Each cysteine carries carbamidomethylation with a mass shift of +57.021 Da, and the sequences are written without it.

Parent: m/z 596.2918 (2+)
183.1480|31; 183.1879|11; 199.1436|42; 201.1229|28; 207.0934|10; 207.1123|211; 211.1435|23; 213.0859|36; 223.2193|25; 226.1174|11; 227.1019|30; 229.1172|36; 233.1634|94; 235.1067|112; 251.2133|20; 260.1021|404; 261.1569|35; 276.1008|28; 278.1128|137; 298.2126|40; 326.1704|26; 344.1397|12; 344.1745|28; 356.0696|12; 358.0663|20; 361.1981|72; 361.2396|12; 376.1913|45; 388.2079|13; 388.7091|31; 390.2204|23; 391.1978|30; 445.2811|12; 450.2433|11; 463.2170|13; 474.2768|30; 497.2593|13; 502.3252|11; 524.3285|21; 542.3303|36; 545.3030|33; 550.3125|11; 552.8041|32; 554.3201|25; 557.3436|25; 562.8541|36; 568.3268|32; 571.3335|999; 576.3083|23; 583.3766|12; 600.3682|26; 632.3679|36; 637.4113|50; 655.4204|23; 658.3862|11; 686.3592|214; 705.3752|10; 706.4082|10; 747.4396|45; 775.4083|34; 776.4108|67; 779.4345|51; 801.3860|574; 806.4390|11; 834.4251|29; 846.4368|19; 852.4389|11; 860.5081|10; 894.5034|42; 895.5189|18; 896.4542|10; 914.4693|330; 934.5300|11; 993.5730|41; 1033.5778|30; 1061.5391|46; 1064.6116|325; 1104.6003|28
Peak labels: 361.1981: y2+, 474.2768: y3+, 571.3335: y4+, 686.3592: y5+, 801.3860: y6+, 914.4693: y7+, 1061.5391: y8+, 278.1128: b2+, 391.1978: b3+, 344.1745: y2-NH3+, 896.4542: y7-H2O+, 260.1021: b2-H2O+, 183.1480: int(PI-CO), 201.1229: int(LD-CO), 211.1435: int(PI), 213.0859: int(DP), 229.1172: int(LD), 233.1634: int(FL-CO), 261.1569: int(FL), 326.1704: int(DPI)
Proposed sequence: (carb)-SFLDDPIWR (prob. 99%)
Modified residues: carbamylation on the N-terminus
Calculated mass: 1190.5720 Da
Mass error: -2.5 ppm
Explained intensity: 62%
Bond coverage: 7 of 8
From protein: Cytoplasmic FMR1-interacting protein 1 (CYFIP1, Q7L576)
Location: 1102-1110
Species: Homo sapiens
Measured neutral mass: 1190.569 Da

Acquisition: The analysed material came from Homo sapiens. Enzyme: trypsin. Frag. method: HCD.